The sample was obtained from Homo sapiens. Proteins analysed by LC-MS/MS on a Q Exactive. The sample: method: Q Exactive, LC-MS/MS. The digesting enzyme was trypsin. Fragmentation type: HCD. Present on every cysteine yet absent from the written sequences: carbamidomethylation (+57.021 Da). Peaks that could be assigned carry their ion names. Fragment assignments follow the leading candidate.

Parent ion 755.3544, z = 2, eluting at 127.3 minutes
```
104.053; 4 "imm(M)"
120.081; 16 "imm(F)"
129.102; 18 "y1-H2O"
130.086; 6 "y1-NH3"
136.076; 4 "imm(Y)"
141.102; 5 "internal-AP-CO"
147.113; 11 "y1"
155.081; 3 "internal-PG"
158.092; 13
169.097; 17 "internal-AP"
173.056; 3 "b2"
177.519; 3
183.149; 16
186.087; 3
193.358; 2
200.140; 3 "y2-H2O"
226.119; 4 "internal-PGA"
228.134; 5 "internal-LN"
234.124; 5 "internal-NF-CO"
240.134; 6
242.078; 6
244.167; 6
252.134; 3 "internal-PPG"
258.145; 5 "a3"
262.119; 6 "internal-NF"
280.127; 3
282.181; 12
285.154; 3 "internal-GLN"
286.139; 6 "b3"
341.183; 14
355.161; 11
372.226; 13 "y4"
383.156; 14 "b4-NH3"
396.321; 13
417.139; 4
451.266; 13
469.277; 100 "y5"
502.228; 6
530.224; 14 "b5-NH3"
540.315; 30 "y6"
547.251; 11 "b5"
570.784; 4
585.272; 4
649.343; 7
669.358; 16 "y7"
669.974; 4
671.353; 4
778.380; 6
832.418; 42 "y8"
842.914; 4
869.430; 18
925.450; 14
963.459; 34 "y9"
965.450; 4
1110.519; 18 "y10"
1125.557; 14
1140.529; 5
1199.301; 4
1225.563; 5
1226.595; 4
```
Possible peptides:
1) N(+0.98)GLNFMYEAPPGAK (95%)
Chemical formula: C68H100N16O21S | Precursor error: -1.8 ppm | Intensity explained: 64% | Taxon: Homo sapiens | Measured neutral mass: 1508.694 Da | Stretches of unproven order: N1-G2, P11-A13